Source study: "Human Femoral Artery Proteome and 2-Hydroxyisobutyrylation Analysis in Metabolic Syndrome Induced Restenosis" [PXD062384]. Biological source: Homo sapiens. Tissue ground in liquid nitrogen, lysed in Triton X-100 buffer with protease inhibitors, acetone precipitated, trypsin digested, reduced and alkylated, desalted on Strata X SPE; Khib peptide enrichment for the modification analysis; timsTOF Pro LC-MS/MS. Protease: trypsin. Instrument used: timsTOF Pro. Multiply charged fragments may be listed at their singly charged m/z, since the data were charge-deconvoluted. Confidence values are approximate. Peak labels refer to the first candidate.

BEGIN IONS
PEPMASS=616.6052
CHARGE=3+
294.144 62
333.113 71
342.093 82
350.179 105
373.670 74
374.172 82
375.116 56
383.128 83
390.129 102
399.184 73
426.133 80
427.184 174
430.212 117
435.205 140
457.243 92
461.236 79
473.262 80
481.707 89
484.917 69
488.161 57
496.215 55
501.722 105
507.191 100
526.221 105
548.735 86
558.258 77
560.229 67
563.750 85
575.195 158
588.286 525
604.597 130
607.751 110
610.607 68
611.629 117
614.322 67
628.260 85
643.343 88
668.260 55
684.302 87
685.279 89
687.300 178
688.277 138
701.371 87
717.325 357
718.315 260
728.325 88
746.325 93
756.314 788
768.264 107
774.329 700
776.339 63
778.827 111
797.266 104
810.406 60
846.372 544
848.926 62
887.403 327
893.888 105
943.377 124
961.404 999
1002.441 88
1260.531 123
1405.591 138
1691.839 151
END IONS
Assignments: 961.404 -> y7, 756.314 -> b7-H2O, 774.329 -> b7, 846.372 -> y6, 588.286 -> y4, 717.325 -> y5, 887.403 -> b8, 687.300 -> b6, 435.205 -> b8-H2O 2+, 1405.591 -> y11, 943.377 -> y7-H2O, 1260.531 -> b11, 501.722 -> b9 2+, 457.243 -> y3, 1002.441 -> b9, 558.258 -> b5, 610.607 -> precursor-H2O 3+, 488.161 -> DQN(deam)E internal
Top candidate: AKDQN(deam)ESLDEEMFYK
P(correct): 65%
Competing matches: AKDQ(deam)NESLDEEMFYK (30%)
Source protein: Fermitin family homolog 2 (FERMT2, Q96AC1) | Position in protein: 660-674 | Precursor neutral mass: 1846.794 Da